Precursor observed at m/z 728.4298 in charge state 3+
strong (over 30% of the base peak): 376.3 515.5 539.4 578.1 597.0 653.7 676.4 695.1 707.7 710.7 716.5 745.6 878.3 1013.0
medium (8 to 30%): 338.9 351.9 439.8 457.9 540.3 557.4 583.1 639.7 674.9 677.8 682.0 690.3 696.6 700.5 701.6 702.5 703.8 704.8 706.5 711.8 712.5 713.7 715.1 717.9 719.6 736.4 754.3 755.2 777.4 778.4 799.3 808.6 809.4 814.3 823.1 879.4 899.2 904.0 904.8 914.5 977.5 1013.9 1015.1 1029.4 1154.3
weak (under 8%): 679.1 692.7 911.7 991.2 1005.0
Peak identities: 376.3 -> y1, 539.4 -> y2, 676.4 -> y3, 338.9 -> y3^2, 777.4 -> y4, 878.3 -> y5, 439.8 -> y5^2, 578.1 -> y7^2, 799.3 -> y11^2, 702.5 -> b2, 351.9 -> b2^2, 914.5 -> b4, 457.9 -> b4^2, 515.5 -> b5^2, 597.0 -> b6^2, 653.7 -> b7^2, 703.8 -> b8^2, 754.3 -> b9^2, 823.1 -> b10^2, 695.1 -> b8-H2O^2, 745.6 -> b9-H2O^2, 540.3 -> y2 M+1, 778.4 -> y4 M+1, 879.4 -> y5 M+1
Peptide: [TMT6plex]-K[TMT6plex]DLVDYITTHYK[TMT6plex] [99%]
PTMs: a TMT 6/10/11-plex tag on the N-terminus, a TMT 6/10/11-plex tag on K1 and a TMT 6/10/11-plex tag on K12
Chemical formula: C93[13C]12H166N19[15N]3O27
Theoretical neutral mass: 2182.2606 Da
Precursor error: +3.2 ppm
Share of listed intensity explained: 53%
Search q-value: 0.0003
Protein match: Mitochondrial-processing peptidase subunit beta (PMPCB, O75439)

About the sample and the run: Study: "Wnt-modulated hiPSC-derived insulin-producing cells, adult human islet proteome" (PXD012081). Taxon: Homo sapiens. The digest was prepared with trypsin. How were the spectra acquired? On Orbitrap Fusion, using CID. Fragment masses are of low resolution, good to about 0.5 m/z.